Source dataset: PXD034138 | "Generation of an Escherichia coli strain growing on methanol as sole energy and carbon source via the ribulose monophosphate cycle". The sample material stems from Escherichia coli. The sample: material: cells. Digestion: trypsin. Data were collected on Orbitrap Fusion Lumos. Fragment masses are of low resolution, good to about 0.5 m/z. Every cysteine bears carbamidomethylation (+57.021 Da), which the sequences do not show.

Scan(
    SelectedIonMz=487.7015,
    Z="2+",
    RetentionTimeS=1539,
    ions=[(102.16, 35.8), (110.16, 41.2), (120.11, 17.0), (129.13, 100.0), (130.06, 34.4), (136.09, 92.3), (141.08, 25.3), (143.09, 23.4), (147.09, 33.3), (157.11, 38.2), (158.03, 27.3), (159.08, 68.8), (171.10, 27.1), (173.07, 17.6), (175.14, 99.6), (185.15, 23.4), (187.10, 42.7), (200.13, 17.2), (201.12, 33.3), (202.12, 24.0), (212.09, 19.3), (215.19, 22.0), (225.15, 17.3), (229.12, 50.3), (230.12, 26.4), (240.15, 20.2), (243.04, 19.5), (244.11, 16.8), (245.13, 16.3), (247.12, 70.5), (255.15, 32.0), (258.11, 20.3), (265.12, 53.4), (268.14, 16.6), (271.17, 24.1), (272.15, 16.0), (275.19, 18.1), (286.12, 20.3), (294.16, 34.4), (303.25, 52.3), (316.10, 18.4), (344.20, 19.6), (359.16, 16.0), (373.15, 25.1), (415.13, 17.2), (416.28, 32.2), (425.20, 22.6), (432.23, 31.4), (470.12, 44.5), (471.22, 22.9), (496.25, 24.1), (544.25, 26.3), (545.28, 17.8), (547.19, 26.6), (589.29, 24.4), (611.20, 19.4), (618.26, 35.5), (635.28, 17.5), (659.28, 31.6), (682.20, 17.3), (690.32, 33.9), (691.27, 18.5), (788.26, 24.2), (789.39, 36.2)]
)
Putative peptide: EYADAMM(+15.99)K, probable, 90% or EYADAM(+15.99)MK, unlikely, 5%
Modified residues: oxidation on M7
Formula: C40H63N9O15S2
Calculated monoisotopic mass: 973.3885 Da
Error: -0.1 ppm
Intensity explained: 23%
Source protein: Dipeptide-binding protein (dppA, P23847)
Organism: Escherichia coli
Measured neutral mass: 973.388 Da
What each peak is (top candidate):
* 102.16 = a1
* 129.13 = y1-H2O
* 136.09 = immonium Y
* 147.09 = y1
* 265.12 = a2
* 275.19 = b2-H2O
* 294.16 = y2
* 425.20 = y3
* 496.25 = y4
* 611.20 = y5
* 682.20 = y6